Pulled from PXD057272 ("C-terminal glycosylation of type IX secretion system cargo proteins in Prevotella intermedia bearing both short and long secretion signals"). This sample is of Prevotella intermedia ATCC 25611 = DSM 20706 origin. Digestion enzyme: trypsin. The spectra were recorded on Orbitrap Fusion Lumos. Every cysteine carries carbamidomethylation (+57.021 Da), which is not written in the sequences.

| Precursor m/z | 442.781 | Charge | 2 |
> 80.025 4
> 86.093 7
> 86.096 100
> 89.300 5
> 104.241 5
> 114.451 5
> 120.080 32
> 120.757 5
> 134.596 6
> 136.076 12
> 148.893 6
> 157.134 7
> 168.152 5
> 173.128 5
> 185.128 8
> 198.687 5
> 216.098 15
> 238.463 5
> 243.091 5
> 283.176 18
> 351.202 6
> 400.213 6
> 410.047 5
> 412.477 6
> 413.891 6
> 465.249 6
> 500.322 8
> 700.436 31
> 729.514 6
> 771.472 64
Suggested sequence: IALSKPQK (probable)
Modified residues: none; Monoisotopic mass: 883.5491 Da; Explained intensity: 54%; Bonds covered: 3 of 7; Precursor neutral mass: 883.547 Da; Order not shown by the fragments: L3-S4, K5-K8
Explained peaks: 500.322: y4, 700.436: y6, 771.472: y7, 185.128: b2, 157.134: a2, 86.096: imm(L/I)